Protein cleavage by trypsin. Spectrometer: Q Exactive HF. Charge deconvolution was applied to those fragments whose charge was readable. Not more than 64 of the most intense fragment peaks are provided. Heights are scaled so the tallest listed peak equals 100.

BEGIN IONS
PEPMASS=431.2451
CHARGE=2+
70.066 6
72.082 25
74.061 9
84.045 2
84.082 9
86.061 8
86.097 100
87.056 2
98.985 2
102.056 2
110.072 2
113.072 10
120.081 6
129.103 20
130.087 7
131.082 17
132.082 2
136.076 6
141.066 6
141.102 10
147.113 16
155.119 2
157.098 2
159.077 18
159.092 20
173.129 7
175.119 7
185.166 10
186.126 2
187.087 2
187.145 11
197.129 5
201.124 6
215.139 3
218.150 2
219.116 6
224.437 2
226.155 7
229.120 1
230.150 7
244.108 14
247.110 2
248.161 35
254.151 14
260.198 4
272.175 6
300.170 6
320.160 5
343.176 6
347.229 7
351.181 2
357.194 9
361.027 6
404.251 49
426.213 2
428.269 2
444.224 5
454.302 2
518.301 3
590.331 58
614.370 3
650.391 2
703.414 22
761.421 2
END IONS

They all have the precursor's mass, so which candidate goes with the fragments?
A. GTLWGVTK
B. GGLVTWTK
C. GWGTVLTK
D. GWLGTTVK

Answer: A

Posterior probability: 99%
Annotated peaks:
immonium L/I: 86.097
y5: 590.331
y4: 404.251
y2: 248.161
immonium V: 72.082
y6: 703.414
immonium W: 159.092
y1-H2O: 129.103
b2: 159.077
a2: 131.082
y1: 147.113
b3-H2O: 254.151
WG internal: 244.108
TL-CO internal: 187.145
immonium T: 74.061
LWG internal: 357.194
immonium K-NH3: 84.082
y2-H2O: 230.150
y1-NH3: 130.087
y3: 347.229
VT-CO internal: 173.129
LW internal: 300.170
WGV internal: 343.176
VT internal: 201.124
b2-H2O: 141.066
LW-CO internal: 272.175
TL-H2O internal: 197.129
WGVT internal: 444.224
TL internal: 215.139
GV internal: 157.098